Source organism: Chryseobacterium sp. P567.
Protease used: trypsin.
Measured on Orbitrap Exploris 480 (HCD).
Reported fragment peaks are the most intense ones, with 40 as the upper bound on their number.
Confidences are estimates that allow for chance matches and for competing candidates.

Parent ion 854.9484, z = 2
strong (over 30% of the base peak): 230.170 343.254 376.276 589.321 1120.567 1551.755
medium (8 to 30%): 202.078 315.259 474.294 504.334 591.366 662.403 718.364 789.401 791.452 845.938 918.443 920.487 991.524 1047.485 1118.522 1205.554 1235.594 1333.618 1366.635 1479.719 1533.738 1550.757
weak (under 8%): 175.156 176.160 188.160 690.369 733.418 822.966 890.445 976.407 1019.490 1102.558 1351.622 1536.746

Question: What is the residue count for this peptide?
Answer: Number of residues: 11.

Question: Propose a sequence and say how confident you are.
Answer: [TMT6plex]-LMDEAEEASQK[TMT6plex] (99%)

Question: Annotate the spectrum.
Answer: {"230.170": "cleaved tag", "589.321": "b(3)", "343.254": "b(1)", "376.276": "y(1)", "1120.567": "y(8)", "662.403": "y(4)", "1047.485": "b(7)", "1366.635": "y(10)", "591.366": "y(3)", "718.364": "b(4)", "918.443": "b(6)", "845.938": "parent-H2O²⁺", "991.524": "y(7)", "315.259": "a(1)", "1235.594": "y(9)", "1118.522": "b(8)", "789.401": "b(5)", "791.452": "y(5)", "474.294": "b(2)", "920.487": "y(6)", "504.334": "y(2)", "1205.554": "b(9)", "1333.618": "b(10)", "690.369": "a(4)", "1019.490": "a(7)", "890.445": "a(6)", "1102.558": "y(8)-H2O"}

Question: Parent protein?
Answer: Small ribosomal subunit biogenesis GTPase RsgA (rsgA, A0A411DT44, Chryseobacterium indologenes), residues 298 to 308.